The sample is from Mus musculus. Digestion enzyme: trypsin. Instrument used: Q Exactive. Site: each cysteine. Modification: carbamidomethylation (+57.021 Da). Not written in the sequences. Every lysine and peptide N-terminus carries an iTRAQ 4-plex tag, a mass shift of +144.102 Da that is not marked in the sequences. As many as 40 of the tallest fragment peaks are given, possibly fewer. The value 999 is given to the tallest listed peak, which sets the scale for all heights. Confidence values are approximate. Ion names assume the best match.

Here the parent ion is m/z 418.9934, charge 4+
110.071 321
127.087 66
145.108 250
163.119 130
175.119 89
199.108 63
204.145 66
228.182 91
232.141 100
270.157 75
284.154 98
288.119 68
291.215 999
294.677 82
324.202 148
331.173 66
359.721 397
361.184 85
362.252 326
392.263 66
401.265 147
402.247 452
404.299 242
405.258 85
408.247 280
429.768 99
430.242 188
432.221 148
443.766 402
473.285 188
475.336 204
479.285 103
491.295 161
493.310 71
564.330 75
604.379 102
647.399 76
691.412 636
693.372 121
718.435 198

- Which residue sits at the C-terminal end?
  Residue: lysine (K).

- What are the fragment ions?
  291.22 (y1 +K), 362.25 (y2 +A), 491.30 (y3 +E), 294.68 (y4^2+ +P), 647.40 (b3 +KTE), 324.20 (b3^2+), 718.44 (b4 +A), 359.72 (b4^2+), 408.25 (b5^2+ +P), 443.77 (b6^2+ +A), 479.29 (b7^2+ +A), 473.29 (y3-18), 145.11 (tag ion)

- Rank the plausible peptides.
  KTEAPAAAGPEAK, 99%

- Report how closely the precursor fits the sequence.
  Theoretical m/z 418.9953; mass error -4.5 ppm.

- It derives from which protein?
  Brain acid soluble protein 1 (Basp1, Q91XV3), residues 147 to 159.

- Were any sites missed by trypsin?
  Cleavage did not occur after K1; the total is 1.

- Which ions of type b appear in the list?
  b3, b4, b5, b6 and b7.